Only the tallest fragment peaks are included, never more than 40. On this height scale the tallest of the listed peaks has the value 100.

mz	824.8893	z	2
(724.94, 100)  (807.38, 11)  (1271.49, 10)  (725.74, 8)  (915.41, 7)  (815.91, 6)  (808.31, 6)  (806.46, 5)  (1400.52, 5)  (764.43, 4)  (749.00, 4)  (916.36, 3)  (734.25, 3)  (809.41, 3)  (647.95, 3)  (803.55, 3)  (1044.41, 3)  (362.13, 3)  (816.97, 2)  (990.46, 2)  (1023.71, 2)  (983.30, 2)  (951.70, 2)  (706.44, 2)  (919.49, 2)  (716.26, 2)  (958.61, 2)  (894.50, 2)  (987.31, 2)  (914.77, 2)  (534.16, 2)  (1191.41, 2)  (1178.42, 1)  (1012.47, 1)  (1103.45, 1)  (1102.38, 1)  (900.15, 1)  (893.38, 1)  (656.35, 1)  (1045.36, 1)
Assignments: -
Suggested sequence: no confident match

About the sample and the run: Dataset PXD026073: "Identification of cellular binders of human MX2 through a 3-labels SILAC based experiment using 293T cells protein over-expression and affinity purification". Species sampled: Homo sapiens. Conditions of this sample: strain: 293T; material: cell lysate; extract: streptavidin affinity purification. The protease here was trypsin. The data come from LTQ Orbitrap Velos. Fragment tolerance: 0.5 m/z.